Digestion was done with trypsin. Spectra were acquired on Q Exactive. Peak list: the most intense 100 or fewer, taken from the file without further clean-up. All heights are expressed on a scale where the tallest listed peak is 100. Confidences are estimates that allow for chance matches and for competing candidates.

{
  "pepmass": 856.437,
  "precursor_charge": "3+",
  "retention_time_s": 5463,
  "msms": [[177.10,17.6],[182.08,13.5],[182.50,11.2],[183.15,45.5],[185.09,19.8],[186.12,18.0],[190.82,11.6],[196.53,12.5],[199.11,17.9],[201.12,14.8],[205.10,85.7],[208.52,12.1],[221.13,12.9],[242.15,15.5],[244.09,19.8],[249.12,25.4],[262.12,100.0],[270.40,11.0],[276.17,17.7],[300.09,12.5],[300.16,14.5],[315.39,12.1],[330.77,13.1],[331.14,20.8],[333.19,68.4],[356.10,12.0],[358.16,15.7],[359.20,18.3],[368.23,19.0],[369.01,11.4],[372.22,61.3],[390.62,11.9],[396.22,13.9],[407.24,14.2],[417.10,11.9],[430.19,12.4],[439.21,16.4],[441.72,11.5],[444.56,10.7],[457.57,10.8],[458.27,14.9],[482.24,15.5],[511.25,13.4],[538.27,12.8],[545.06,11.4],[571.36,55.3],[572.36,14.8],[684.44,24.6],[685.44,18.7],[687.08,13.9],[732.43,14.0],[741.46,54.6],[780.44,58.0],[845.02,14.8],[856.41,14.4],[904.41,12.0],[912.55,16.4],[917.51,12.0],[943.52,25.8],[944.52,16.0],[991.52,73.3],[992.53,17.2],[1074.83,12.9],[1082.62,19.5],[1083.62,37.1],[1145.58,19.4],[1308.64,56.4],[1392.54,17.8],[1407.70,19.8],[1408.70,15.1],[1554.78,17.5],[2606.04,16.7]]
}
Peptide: FGGVTFLPGHFVYSDSDGIIVSPR
Conf.: 0.99
Formula: C120H175N29O34; Intensity explained: 38%; Backbone bonds with an ion: 12 of 23; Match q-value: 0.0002; Order taken from the database: F1-G2, V4-H10, S14-D15, S16-D17, S22-R24
Explained peaks:
- a(2), 177.10
- b(2), 205.10
- y(4)-NH3 2+, 221.13
- b(3), 262.12
- y(3), 359.20
- internal PGHF, 439.21
- y(4), 458.27
- internal PGHFV, 538.27
- y(5), 571.36
- y(5) isotope, 572.36
- y(6), 684.44
- y(6) isotope, 685.44
- y(7), 741.46
- y(9), 943.52
- y(9) isotope, 944.52
- y(11), 1145.58
- y(12), 1308.64
- y(13), 1407.70
- y(13) isotope, 1408.70
- y(14), 1554.78